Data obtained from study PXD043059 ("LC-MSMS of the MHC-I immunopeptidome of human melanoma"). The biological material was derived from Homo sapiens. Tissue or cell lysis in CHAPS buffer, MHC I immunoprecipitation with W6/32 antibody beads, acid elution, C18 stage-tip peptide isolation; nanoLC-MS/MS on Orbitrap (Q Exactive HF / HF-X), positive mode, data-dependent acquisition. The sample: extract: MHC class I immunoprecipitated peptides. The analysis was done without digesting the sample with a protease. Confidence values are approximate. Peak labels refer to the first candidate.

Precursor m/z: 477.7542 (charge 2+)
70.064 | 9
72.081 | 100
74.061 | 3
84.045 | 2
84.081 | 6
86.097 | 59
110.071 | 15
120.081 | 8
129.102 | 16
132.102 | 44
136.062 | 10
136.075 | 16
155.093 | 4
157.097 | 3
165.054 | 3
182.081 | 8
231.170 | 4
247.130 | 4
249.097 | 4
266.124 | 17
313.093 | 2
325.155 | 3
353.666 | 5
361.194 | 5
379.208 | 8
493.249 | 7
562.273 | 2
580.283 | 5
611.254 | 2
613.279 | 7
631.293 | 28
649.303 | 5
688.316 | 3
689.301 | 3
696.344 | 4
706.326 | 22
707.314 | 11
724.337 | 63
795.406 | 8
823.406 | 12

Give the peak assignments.
132.102: y1 | 231.170: y2 | 266.124: b2 | 379.208: b3 | 493.249: b4 | 247.130: b4^2+ | 580.283: b5 | 724.337: b7 | 823.406: b8 | 249.097: b2-NH3 | 361.194: b3-H2O | 562.273: b5-H2O | 649.303: b6-H2O | 325.155: b6-H2O^2+ | 706.326: b7-H2O | 707.314: b7-NH3 | 353.666: b7-H2O^2+ | 696.344: a7 | 795.406: a8 | 129.102: int(GV-CO) | 157.097: int(GV) | 72.081: imm(V) | 84.045: imm(Q-NH3) | 86.097: imm(L/I) | 110.071: imm(H)

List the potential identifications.
HQINSSGVL, high, 99%

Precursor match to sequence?
Error in ppm: +0.8 (calculated m/z 477.7538).

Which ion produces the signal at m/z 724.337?
The ion b7 accounts for m/z 724.337: the first 7 residues (HQINSSG), charge 1+.

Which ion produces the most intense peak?
m/z 72.081 is identified as imm(V), representing the immonium ion of valine.

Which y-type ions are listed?
y1 and y2.